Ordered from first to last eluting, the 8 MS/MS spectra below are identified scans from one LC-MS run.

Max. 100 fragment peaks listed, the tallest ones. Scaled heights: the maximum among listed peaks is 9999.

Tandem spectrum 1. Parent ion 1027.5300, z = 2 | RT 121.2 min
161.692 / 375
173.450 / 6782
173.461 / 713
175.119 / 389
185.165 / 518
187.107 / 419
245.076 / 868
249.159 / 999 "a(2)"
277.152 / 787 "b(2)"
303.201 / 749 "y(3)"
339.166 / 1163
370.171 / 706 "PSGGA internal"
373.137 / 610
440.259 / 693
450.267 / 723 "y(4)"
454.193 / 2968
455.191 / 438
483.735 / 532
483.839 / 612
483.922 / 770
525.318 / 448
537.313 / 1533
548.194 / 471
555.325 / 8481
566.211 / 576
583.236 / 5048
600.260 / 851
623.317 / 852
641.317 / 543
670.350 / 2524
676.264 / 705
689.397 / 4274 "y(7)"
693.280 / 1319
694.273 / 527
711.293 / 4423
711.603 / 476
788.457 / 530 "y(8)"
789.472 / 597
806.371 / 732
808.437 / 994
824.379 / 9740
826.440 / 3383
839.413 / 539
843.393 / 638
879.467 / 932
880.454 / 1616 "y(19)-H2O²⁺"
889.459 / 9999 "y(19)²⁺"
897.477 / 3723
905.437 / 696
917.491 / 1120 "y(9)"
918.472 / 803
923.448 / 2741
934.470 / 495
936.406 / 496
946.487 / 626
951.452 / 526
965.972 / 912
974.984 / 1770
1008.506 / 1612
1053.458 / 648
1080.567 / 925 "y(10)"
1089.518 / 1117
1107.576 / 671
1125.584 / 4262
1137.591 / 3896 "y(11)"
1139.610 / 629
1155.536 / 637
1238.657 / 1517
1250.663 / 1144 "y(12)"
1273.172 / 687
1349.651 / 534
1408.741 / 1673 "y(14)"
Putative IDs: {"YLPSGGAGTLGYEVPAAFGVK": "confident"}
PTMs: none; Precursor error: -3.2 ppm; Intensity explained: 25%; Bond coverage: 10 of 20; Stretches of unproven order: Y1-L2, P3-A7, G8-T9, P15-A17, G19-K21

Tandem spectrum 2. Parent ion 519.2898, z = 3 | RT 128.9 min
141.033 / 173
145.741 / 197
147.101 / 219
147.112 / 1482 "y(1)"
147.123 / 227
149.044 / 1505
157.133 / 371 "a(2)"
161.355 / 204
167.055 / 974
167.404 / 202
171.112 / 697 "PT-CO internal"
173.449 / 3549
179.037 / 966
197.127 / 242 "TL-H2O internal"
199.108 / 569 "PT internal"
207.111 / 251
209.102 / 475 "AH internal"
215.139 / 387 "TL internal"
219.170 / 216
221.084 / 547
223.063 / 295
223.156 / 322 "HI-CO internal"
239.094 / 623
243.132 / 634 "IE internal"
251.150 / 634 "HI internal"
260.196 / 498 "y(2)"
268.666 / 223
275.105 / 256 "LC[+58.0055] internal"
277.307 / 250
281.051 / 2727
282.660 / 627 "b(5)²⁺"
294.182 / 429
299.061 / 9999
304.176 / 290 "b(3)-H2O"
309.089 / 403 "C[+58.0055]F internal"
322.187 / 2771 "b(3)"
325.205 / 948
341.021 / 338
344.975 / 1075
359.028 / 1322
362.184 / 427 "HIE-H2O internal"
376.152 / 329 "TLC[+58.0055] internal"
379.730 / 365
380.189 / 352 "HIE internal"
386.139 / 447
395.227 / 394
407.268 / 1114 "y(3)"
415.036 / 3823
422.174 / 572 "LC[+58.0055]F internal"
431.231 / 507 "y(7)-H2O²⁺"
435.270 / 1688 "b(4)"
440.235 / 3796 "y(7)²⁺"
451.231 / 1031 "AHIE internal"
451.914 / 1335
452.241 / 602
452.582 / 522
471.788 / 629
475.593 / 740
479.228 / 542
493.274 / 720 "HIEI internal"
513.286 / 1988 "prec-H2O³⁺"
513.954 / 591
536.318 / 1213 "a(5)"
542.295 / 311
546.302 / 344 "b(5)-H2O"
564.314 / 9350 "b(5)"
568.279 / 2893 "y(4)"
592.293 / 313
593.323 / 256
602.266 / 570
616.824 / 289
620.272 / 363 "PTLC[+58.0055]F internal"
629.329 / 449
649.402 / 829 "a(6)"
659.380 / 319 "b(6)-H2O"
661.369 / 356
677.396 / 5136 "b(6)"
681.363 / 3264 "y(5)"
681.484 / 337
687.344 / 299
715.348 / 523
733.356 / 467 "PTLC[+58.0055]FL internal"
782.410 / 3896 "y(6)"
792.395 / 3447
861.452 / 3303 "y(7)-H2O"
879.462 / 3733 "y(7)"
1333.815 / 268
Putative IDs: {"LAHIEIPTLC[+58.0055]FLK": "fairly confident"}

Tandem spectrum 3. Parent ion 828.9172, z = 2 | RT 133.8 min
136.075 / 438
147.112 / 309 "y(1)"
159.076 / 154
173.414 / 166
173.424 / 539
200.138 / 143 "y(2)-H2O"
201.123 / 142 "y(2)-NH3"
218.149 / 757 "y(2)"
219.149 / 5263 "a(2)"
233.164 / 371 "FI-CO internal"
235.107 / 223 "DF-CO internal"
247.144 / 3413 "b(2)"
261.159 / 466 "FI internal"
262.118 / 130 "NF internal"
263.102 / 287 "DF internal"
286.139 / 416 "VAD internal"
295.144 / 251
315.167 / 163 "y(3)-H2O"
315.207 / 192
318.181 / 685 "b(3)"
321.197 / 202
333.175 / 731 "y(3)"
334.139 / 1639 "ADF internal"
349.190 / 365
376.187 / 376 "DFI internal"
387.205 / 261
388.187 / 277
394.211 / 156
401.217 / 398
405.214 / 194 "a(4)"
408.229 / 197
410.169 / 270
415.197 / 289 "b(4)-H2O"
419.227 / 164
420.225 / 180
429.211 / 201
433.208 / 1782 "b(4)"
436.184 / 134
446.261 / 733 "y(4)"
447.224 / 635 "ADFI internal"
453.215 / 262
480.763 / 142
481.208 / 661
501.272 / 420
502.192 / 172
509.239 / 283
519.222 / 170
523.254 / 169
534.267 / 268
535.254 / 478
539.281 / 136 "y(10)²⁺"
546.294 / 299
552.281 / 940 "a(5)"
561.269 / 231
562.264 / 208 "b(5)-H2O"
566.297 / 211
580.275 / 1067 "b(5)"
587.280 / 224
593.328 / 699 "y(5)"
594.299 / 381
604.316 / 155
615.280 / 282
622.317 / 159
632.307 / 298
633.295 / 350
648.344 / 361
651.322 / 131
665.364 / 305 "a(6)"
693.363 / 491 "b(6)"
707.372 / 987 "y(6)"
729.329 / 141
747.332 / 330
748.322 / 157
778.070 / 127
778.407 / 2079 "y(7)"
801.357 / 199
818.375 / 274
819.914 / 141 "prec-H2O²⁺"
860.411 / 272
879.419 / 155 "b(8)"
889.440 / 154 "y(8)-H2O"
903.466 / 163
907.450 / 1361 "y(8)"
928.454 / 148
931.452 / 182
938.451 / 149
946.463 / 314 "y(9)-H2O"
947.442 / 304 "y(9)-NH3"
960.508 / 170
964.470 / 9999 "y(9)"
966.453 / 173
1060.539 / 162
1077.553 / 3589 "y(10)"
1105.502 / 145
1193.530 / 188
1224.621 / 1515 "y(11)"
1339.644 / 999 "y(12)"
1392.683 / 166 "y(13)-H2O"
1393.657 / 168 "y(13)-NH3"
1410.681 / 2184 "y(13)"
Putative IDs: {"FVADFIGEANFLDAK": "confident"}
PTMs: none; Precursor error: +0.2 ppm; Intensity explained: 78%; Bond coverage: 13 of 14; Stretches of unproven order: F1-V2

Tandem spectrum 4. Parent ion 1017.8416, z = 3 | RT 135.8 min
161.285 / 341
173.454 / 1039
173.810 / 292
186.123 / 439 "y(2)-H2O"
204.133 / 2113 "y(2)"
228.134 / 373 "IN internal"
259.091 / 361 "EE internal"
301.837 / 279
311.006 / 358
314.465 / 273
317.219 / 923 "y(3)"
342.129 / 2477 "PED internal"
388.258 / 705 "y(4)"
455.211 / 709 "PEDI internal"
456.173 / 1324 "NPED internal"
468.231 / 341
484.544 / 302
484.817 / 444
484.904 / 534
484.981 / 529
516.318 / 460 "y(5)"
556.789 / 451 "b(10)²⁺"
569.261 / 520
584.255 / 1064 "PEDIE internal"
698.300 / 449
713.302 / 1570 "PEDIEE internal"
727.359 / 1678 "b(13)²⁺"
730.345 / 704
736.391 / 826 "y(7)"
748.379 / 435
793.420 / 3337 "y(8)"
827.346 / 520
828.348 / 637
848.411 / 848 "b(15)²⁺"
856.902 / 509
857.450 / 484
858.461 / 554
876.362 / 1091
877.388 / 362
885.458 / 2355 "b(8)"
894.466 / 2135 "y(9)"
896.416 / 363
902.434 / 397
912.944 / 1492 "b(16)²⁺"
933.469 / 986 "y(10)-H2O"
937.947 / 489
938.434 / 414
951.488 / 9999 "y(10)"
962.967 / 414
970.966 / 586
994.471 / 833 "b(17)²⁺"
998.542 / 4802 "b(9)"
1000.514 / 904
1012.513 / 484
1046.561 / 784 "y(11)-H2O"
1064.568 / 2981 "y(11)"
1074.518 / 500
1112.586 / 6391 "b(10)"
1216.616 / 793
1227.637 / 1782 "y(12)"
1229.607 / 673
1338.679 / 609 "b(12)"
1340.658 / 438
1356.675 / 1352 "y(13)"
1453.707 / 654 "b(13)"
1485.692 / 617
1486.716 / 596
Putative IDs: {"IALRNC[+58.0055]GVINPEDIEEYIGTGGYQALGK": "fairly confident"}

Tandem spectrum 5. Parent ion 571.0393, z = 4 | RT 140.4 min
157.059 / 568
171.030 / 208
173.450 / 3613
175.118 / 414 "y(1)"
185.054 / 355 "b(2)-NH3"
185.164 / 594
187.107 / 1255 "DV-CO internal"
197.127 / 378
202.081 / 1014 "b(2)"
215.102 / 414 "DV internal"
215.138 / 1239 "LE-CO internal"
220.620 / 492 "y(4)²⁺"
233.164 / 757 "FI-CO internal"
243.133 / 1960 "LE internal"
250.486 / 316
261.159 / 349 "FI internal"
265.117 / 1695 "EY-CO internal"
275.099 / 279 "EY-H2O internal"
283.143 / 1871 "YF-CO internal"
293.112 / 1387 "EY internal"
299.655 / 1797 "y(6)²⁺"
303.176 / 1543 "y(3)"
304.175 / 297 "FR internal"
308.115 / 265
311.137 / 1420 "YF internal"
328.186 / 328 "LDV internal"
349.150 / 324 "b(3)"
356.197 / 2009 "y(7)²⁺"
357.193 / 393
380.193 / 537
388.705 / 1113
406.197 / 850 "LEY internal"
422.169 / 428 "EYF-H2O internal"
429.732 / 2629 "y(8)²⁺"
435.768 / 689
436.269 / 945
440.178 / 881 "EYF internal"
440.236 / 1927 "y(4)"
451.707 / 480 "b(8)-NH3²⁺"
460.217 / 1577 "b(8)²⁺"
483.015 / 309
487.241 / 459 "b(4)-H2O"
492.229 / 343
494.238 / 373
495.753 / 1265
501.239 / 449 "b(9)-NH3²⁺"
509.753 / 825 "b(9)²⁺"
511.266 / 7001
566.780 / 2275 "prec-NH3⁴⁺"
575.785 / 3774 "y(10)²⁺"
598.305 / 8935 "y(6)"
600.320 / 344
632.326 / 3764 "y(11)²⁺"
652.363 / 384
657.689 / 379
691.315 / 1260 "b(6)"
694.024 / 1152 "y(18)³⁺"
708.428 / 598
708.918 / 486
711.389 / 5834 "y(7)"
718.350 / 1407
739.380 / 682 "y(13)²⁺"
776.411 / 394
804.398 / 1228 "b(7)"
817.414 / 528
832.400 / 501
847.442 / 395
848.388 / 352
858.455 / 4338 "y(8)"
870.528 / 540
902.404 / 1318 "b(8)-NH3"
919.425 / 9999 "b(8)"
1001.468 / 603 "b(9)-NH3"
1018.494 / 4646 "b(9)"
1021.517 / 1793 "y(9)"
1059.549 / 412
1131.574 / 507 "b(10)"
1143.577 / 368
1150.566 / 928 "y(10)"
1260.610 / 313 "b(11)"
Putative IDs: {"SNFREGLDVLEYFISAHGAR": "confident"}
PTMs: none; Precursor error: -0.3 ppm; Intensity explained: 77%; Bond coverage: 14 of 19; Stretches of unproven order: S1-N2, R4-G6, S15-A16, G18-A19

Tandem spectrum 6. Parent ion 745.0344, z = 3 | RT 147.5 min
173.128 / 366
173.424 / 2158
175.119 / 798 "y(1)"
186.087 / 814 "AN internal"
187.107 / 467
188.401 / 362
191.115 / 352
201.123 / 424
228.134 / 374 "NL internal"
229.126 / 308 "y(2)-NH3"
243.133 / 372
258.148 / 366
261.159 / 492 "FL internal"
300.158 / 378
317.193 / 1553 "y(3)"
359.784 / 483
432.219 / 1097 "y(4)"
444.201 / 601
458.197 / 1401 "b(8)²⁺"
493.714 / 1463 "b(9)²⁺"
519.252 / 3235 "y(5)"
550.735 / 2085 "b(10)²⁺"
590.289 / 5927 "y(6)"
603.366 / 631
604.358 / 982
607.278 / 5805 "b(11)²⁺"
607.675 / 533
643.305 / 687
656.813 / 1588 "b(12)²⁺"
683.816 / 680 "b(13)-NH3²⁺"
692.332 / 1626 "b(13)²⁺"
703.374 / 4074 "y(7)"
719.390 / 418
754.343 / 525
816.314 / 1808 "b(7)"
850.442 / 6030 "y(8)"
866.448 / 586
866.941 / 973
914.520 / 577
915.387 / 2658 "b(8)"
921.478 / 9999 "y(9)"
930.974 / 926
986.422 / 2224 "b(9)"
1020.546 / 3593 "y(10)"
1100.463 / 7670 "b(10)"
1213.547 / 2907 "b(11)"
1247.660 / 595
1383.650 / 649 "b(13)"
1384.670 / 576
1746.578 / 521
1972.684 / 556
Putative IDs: {"HFGETEDVANLVAFLASDAAR": "confident"}
PTMs: none; Precursor error: +0.1 ppm; Intensity explained: 82%; Bond coverage: 13 of 20; Stretches of unproven order: H1-D7

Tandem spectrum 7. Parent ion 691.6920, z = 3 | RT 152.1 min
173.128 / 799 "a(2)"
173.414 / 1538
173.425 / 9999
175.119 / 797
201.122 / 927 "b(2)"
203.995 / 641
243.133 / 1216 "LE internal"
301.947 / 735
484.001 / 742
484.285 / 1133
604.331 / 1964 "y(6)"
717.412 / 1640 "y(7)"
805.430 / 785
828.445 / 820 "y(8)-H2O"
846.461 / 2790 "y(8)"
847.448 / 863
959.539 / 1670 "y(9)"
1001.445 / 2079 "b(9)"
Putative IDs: {"TVVENVEDDILEISLADAK": "fairly confident"}
PTMs: none; Precursor error: +0.8 ppm; Intensity explained: 45%; Bond coverage: 6 of 18; Stretches of unproven order: T1-V2, V3-D9, S14-K19

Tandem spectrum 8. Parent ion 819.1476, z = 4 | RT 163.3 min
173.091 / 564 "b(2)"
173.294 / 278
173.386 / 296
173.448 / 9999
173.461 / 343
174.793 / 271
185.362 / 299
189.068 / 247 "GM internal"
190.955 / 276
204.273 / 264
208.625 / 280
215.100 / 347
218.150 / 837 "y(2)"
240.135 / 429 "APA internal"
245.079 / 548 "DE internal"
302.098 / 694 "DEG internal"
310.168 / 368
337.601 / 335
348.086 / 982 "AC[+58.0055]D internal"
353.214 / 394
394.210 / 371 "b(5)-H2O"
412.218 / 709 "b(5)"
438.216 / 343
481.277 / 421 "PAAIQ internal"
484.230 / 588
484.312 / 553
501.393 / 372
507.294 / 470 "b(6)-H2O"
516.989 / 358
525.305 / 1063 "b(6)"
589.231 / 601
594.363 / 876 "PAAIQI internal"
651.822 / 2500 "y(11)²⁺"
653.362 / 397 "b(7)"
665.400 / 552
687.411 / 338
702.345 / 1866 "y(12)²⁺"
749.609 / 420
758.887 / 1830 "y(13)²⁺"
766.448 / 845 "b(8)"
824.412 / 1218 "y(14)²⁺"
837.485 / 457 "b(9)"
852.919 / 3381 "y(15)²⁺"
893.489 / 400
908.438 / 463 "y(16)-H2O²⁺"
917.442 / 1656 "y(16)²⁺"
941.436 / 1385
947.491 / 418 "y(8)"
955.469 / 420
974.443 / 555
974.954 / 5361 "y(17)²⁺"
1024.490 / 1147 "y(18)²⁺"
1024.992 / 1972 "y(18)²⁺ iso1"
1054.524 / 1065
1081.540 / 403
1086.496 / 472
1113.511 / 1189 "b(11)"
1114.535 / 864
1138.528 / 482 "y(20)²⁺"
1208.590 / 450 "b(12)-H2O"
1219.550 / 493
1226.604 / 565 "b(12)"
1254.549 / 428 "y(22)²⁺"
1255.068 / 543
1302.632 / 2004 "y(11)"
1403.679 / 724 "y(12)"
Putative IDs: {"TAPAAIQIAC[+58.0055]DLVDEGMITPEEAVC[+58.0055]RIEAK": "fairly confident"}

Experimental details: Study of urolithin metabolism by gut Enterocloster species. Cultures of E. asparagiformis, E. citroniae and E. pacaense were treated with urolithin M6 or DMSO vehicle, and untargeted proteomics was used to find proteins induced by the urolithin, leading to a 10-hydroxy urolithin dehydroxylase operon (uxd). Protease for the digest: trypsin. The spectra were recorded on Orbitrap Fusion.